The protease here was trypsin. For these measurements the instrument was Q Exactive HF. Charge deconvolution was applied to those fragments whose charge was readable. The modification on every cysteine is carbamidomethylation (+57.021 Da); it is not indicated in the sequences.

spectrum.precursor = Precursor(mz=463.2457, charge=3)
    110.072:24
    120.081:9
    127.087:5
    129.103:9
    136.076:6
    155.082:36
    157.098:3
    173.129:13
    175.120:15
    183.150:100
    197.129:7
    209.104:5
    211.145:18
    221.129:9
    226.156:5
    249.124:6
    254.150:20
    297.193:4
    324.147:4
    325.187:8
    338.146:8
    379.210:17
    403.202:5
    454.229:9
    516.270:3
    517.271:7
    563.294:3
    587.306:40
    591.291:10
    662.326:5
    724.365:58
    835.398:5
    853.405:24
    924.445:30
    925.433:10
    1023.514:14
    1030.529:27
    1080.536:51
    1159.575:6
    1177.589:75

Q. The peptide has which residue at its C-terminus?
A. Arginine (R).

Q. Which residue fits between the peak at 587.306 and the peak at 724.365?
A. Difference 137.059, in line with histidine (H) (residue mass 137.059).

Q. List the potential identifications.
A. PIPGVAEHAHGFR 99%

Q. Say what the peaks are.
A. [(110.072, "immonium H"), (120.081, "immonium F"), (127.087, "PG-CO internal"), (129.103, "GV-CO internal"), (155.082, "PG internal"), (157.098, "GV internal"), (175.120, "y1"), (183.150, "a2"), (209.104, "HA internal"), (211.145, "b2"), (254.150, "PGV internal"), (325.187, "PGVA internal"), (338.146, "AEH internal"), (379.210, "y3"), (454.229, "PGVAE internal"), (516.270, "y4"), (587.306, "y5"), (591.291, "PGVAEH internal"), (724.365, "y6"), (835.398, "y7-H2O"), (853.405, "y7"), (924.445, "y8"), (1023.514, "y9"), (1080.536, "y10"), (1159.575, "y11-H2O"), (1177.589, "y11")]

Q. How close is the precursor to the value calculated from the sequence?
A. Calculated m/z 463.2458 implies an error of -0.3 ppm.

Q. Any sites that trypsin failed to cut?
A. Zero missed sites.